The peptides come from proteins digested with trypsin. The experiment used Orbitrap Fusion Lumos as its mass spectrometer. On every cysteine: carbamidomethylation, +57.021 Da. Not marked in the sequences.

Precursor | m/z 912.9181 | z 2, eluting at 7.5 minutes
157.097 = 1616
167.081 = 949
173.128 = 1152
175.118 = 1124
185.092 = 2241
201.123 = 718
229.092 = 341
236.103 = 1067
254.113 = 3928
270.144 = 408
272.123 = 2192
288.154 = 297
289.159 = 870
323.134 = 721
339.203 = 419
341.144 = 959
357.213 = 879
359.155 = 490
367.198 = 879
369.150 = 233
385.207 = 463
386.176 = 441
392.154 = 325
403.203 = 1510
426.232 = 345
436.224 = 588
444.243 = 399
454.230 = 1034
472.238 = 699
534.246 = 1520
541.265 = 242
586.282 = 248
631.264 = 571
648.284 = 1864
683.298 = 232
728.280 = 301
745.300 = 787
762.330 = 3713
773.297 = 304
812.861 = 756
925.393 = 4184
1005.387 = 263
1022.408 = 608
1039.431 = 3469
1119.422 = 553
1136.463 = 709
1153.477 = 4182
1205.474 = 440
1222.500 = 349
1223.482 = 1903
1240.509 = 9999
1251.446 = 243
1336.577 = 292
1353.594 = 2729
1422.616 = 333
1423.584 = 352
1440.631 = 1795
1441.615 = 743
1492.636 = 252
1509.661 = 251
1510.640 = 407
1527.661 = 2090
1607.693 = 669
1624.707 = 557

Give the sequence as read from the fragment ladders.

At charge 2+, a precursor m/z of 912.9181 gives a neutral mass of 1823.822 Da.

In the y series, reading runs from the C-terminus and begins at water plus a proton (19.018):
y1 175.118: +156.100 = R
y2 289.159: +114.041 = N
y3 403.203: +114.044 = N
y4 534.246: +131.043 = M
y5 648.284: +114.038 = N
y6 762.330: +114.046 = N
y7 925.393: +163.063 = Y
y8 1039.431: +114.038 = N
y9 1153.477: +114.046 = N
y10 1240.509: +87.032 = S
y11 1353.594: +113.085 = L/I
y12 1440.631: +87.037 = S
y13 1527.661: +87.030 = S
y14 1624.707: +97.046 = P
Last y ion to MH+: 200.12 = a gap (could be L/I + S, or T + V, in either order)

b series from the N-terminal end, starting value H+ (1.007):
b2 201.123: +200.116 = a gap (could be L/I + S, or T + V, in either order)
b4 385.207: +184.084 = a gap (could be P + S, in either order)
b5 472.238: +87.031 = S
b 1422.616: +950.378 = a gap that this step does not resolve
From the last b ion to the whole peptide (MH+, less water): 384.20 = a gap that this step does not resolve

Result: (200.116 Da)PSSLSNNYNNMNNR, incomplete where a mass is shown. L = Leu or Ile.

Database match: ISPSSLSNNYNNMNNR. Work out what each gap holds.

- IS: calculated 200.116, observed 200.116
Whole peptide: calculated 1823.822 Da, measured 1823.822.

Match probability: 99%
Ion assignments: [(157.097, "internal SP-CO"), (167.081, "internal SP-H2O"), (173.128, "a2"), (175.118, "y1"), (185.092, "internal SP"), (201.123, "b2"), (229.092, "internal NN"), (254.113, "internal SPS-H2O"), (270.144, "internal SSL-H2O"), (272.123, "internal SPS"), (288.154, "internal SSL"), (289.159, "y2"), (357.213, "a4"), (359.155, "internal SPSS"), (367.198, "b4-H2O"), (385.207, "b4"), (386.176, "y3-NH3"), (392.154, "internal NNY"), (403.203, "y3"), (444.243, "a5"), (454.230, "b5-H2O"), (472.238, "b5"), (534.246, "y4"), (586.282, "internal PSSLSN"), (631.264, "y5-NH3"), (648.284, "y5"), (745.300, "y6-NH3"), (762.330, "y6"), (812.861, "y14++"), (925.393, "y7"), (1022.408, "y8-NH3"), (1039.431, "y8"), (1136.463, "y9-NH3"), (1153.477, "y9"), (1222.500, "y10-H2O"), (1223.482, "y10-NH3"), (1240.509, "y10"), (1336.577, "y11-NH3"), (1353.594, "y11"), (1422.616, "b13"), (1423.584, "y12-NH3"), (1440.631, "y12"), (1509.661, "y13-H2O"), (1510.640, "y13-NH3"), (1527.661, "y13"), (1607.693, "y14-NH3"), (1624.707, "y14")]